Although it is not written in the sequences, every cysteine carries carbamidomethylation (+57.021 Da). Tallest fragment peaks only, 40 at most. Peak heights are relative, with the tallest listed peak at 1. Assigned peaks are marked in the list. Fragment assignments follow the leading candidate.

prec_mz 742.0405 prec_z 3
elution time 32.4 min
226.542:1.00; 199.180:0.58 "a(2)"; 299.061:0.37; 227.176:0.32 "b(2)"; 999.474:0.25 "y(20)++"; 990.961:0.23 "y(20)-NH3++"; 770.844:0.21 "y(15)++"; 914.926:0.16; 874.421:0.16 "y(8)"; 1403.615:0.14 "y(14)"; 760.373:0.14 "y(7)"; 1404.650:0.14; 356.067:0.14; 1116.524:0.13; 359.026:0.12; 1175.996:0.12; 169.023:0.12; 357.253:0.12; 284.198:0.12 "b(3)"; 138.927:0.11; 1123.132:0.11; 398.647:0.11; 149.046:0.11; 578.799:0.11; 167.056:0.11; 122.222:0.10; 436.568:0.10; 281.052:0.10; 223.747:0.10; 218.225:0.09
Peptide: LLGISTVHGNASAENTNNNAAR
Probability correct: 0.90
Modifications: none
Elemental formula: C90H150N32O34
Precursor mass error: +0.2 ppm
Explained intensity: 38%
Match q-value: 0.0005
Source protein: Inosine/uridine-preferring nucleoside hydrolase (DAEQUDRAFT_108222, A0A165S376)
Residues whose order the peaks leave open: I4-V7, G9-E14, T16-R22

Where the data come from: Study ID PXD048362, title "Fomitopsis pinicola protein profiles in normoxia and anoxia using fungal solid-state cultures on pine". The sample was prepared from Fomitopsis pinicola. Protein cleavage by trypsin. Note that the instrument was Orbitrap Exploris 480.